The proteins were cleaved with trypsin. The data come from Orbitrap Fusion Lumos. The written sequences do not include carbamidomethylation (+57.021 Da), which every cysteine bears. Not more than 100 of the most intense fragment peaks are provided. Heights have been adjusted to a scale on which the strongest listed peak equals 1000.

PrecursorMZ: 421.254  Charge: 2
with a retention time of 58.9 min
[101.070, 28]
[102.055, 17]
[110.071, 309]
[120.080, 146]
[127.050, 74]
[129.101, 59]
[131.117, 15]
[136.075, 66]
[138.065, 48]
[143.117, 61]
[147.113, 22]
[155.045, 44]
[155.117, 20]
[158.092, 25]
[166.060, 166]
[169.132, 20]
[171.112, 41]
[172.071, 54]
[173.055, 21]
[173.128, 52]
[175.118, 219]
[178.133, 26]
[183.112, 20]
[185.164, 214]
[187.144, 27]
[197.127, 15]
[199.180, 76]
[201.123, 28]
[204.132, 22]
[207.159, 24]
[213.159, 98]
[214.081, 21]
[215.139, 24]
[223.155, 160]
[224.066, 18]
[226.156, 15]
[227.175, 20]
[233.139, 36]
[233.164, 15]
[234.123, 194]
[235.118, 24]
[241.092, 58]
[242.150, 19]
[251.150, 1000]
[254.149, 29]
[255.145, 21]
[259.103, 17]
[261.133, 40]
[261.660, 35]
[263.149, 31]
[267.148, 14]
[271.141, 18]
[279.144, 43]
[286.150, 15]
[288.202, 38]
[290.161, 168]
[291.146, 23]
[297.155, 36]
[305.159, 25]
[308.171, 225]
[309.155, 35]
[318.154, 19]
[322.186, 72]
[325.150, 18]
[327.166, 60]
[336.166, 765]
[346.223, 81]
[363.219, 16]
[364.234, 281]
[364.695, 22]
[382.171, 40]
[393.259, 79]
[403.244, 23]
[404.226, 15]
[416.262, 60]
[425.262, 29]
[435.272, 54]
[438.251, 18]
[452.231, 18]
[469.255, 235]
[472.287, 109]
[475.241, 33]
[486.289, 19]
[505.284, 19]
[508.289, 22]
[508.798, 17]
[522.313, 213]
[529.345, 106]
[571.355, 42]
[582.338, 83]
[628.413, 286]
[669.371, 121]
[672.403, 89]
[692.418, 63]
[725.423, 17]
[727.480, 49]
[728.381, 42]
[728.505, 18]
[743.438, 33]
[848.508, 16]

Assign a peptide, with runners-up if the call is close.
HLGVFLR
Match confidence: 0.90

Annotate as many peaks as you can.
175.12,y1
288.20,y2
435.27,y3
251.15,b2
308.17,b3
158.09,y1-NH3
233.14,b2-H2O
290.16,b3-H2O
223.16,a2
110.07,imm. H
120.08,imm. F

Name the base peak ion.
The peak at m/z 251.150 is assigned to b2, which represents the first 2 residues (HL), charge 1+.

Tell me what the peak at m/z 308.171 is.
Peak m/z 308.171 -> b3: the first 3 residues (HLG), charge 1+.